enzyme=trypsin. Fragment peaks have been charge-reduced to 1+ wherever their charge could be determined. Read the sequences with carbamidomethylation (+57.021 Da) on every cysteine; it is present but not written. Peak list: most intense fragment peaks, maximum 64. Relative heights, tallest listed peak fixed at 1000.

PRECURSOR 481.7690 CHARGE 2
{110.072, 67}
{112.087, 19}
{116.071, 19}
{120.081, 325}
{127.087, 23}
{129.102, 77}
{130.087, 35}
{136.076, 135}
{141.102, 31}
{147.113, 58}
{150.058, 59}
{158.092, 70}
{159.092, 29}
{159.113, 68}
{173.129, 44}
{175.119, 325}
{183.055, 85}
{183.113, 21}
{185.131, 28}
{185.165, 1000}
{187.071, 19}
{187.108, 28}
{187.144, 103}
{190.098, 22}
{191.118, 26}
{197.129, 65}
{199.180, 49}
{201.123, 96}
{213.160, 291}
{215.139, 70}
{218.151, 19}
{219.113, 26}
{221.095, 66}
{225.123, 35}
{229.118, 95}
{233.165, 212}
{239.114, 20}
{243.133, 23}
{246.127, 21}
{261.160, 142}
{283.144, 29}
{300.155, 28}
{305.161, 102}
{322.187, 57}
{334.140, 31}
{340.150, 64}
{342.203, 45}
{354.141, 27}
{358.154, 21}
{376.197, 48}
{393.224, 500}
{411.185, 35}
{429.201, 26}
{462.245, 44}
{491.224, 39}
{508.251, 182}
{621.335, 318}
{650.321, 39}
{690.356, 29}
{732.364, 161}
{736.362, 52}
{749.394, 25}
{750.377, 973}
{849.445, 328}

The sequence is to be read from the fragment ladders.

The precursor's neutral mass is 961.523 Da, given m/z 481.7690 and charge 2+.

Reading from the C-terminal end, the y series starts at water plus a proton (19.018):
y1 175.119: +156.101 = R
y2 322.187: +147.068 = F
y3 393.224: +71.037 = A
y4 508.251: +115.027 = D
y5 621.335: +113.084 = L/I
y6 750.377: +129.042 = E
y7 849.445: +99.068 = V
Remaining mass between the last y ion and MH+: 113.09 = L/I

The b ions, taken from the N-terminus, build up from a proton (1.007):
b2 213.160: +212.153 = a mass that would fit L/I + V
b3 342.203: +129.043 = E

For the matched peptide, IVELDAFR, the calculated mass is 961.523 Da. Caveat: nothing in these steps tells L from I.

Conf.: very high, 99%
Assignments:
112.087 → imm R-NH3
120.081 → imm F
158.092 → y1-NH3
175.119 → y1
185.165 → a2
187.071 → internal-DA
191.118 → internal-AF-CO
201.123 → internal-VE-CO
213.160 → b2
215.139 → internal-EL-CO
219.113 → internal-AF
225.123 → internal-EL-H2O
229.118 → internal-VE
243.133 → internal-EL
300.155 → internal-LDA
305.161 → y2-NH3
322.187 → y2
334.140 → internal-DAF
342.203 → b3
376.197 → y3-NH3
393.224 → y3
429.201 → internal-ELDA
491.224 → y4-NH3
508.251 → y4
621.335 → y5
732.364 → y6-H2O
750.377 → y6
849.445 → y7